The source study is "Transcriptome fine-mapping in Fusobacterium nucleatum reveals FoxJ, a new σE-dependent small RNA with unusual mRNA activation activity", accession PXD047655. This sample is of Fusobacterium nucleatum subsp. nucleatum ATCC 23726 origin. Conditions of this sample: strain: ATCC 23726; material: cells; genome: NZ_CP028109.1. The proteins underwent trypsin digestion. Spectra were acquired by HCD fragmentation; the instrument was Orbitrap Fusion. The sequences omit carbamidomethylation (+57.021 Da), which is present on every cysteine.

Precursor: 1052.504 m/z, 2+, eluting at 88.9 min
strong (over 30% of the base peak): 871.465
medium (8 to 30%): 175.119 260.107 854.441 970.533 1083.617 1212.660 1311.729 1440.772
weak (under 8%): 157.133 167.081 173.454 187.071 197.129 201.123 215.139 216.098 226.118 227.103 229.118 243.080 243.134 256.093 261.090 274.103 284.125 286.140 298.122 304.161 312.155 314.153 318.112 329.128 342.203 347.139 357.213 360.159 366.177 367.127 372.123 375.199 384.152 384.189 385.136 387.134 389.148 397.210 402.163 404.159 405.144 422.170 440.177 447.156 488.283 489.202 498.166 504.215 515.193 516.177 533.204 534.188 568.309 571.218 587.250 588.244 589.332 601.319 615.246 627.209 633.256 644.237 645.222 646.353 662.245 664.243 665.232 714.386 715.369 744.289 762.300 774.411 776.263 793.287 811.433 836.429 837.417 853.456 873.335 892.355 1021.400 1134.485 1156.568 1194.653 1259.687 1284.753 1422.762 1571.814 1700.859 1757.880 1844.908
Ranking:
1) MQSGEMEVELVPQGTLAER | secure, 99%
Formula: C87H146N24O32S2
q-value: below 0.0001
Protein's organism: Fusobacterium nucleatum
Measured neutral mass: 2102.993 Da
Residues whose order the peaks leave open: M1-Q2
Fragment annotation:
175.119	y1
304.161	y2
375.199	y3
488.283	y4
589.332	y5
646.353	y6
774.411	y7
871.465	y8
970.533	y9
1083.617	y10
1212.660	y11
1311.729	y12
1440.772	y13
1571.814	y14
1700.859	y15
1757.880	y16
1844.908	y17
260.107	b2
347.139	b3
404.159	b4
533.204	b5
664.243	b6
793.287	b7
892.355	b8
1021.400	b9
1134.485	b10
853.456	y8-18
854.441	y8-17
1194.653	y11-18
1422.762	y13-18
243.080	b2-17
329.128	b3-18
387.134	b4-17
515.193	b5-18
516.177	b5-17
776.263	b7-17
187.071	internal-GE
197.129	internal-VP
201.123	internal-EV-28
215.139	internal-TL
216.098	internal-QS
226.118	internal-PQ
229.118	internal-EV
243.134	internal-EL
256.093	internal-SGE-18
261.090	internal-EM
274.103	internal-SGE
318.112	internal-GEM
342.203	internal-VEL
360.159	internal-MEV
384.189	internal-PQGT
402.163	internal-QSGE
405.144	internal-SGEM
447.156	internal-GEME
489.202	internal-EMEV
568.309	internal-PQGTLA